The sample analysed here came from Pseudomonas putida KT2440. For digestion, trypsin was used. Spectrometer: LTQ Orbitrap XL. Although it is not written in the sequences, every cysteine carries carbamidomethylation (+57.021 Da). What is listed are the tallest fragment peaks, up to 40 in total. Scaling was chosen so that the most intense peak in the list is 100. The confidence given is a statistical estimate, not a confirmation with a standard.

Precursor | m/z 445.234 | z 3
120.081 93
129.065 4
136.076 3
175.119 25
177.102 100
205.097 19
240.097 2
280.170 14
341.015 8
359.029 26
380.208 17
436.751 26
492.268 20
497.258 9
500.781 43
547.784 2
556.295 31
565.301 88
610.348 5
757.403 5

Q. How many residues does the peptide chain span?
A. Its length is 11 residues.

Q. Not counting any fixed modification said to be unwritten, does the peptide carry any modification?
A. No, nothing to report.

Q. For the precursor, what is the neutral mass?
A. Neutral mass: 1332.680 Da; formula: (m/z − 1.00728) × 3.

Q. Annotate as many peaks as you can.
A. y1 (175.12), y4^2+ (280.17), y6^2+ (380.21), y7^2+ (436.75), y8^2+ (500.78), y9^2+ (565.30), b2 (205.10), y8-17^2+ (492.27), y9-18^2+ (556.30), a2 (177.10), immonium F (120.08)

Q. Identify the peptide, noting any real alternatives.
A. GFEQLAELRDR
Estimated probability: 99%

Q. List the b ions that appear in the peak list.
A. b2.